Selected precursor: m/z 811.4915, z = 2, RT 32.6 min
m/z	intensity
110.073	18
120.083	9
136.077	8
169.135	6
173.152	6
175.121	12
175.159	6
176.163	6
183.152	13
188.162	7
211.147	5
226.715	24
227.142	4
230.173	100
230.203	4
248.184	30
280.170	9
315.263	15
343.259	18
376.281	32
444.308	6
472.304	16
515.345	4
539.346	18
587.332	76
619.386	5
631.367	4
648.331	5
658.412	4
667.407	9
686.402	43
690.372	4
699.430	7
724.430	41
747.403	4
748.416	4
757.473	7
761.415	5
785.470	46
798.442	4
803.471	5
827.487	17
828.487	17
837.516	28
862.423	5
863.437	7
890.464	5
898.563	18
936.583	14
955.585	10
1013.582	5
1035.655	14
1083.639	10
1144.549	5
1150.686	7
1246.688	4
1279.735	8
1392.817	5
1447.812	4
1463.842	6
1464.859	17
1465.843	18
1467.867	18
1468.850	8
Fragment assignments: 136.08 [Imm-Y]; 230.17 [whole tag]; 315.26 [a1]; 343.26 [b1]; 376.28 [y1]; 444.31 [a2]; 472.30 [b2]; 539.35 [y2]; 587.33 [b3]; 631.37 [y9-H2O++]; 658.41 [a4]; 667.41 [y3]; 686.40 [b4]; 724.43 [y4]; 757.47 [a5]; 785.47 [b5]; 837.52 [y5]; 898.56 [b6]; 936.58 [y6]; 955.59 [b7]; 1035.66 [y7]; 1083.64 [b8]; 1150.69 [y8]; 1279.74 [y9]
Leading candidate: (tmt)-LEDVVIGQYK(tmt)
Probability correct: 99%
Mods: a TMT 6/10/11-plex tag on the N-terminus and a TMT 6/10/11-plex tag on K10
Explained intensity: 61%
Cleavages seen: 9 of 9
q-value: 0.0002
Measured neutral mass: 1620.968 Da
Order not fixed by the main ion series: none

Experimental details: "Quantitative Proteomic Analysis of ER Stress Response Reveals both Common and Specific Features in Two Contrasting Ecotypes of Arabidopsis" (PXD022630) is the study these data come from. Derived from Arabidopsis thaliana. Recorded for this sample: material: whole seedlings. The digesting enzyme was trypsin. Run on Q Exactive, fragmented with HCD.